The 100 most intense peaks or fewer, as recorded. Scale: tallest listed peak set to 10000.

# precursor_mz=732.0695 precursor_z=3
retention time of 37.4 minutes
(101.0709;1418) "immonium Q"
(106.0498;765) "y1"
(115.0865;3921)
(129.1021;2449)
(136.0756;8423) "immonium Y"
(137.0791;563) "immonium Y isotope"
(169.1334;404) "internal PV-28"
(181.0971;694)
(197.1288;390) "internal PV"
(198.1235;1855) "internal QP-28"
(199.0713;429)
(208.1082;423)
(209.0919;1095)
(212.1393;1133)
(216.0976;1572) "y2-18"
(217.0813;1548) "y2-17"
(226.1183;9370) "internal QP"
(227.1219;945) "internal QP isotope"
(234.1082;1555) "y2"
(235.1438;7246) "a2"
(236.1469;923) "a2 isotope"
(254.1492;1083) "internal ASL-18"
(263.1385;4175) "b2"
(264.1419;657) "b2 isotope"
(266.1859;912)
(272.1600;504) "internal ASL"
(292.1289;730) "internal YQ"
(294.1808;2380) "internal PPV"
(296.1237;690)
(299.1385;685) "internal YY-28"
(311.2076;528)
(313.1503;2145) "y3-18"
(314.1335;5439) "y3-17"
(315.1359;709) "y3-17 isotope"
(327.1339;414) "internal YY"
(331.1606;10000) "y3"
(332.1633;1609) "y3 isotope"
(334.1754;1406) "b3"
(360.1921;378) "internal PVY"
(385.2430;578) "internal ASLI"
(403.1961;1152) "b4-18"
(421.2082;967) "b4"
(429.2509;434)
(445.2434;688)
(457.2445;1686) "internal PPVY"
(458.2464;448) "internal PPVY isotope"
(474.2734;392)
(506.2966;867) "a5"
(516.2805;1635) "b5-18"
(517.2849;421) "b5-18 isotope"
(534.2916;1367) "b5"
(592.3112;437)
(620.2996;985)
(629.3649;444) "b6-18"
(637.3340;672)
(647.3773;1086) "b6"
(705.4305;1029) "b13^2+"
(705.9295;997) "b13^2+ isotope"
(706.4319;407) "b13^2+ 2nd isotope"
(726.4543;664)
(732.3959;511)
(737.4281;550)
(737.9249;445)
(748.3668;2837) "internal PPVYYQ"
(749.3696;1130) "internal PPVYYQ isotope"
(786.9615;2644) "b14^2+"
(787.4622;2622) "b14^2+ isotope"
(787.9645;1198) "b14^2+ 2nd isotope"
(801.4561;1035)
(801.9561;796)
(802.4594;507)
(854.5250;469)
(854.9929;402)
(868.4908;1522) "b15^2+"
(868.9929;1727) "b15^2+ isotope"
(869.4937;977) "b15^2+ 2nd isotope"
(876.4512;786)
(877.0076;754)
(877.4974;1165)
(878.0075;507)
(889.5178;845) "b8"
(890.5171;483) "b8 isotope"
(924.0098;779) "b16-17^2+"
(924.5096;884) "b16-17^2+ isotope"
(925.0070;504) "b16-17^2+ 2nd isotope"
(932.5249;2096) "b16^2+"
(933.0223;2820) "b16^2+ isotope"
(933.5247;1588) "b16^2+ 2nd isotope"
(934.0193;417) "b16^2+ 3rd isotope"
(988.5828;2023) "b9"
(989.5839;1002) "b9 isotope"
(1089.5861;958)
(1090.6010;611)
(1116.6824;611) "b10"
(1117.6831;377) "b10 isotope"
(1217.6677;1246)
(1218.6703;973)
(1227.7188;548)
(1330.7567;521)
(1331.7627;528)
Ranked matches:
1. YVASLIKNVKPPVYYQPQS (99%)
Mods: none; Molecular formula: C104H160N24O28; Theoretical neutral mass: 2193.1834 Da; Precursor mass error: +1.5 ppm; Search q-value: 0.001; Measured neutral mass: 2193.187 Da; Stretches of unproven order: Y1-V2, K7-N8, P11-V13

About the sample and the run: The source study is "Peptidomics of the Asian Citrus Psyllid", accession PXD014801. The sample was obtained from Diaphorina citri. Measurement was carried out with no protease digestion. Data acquired on Orbitrap Fusion Lumos.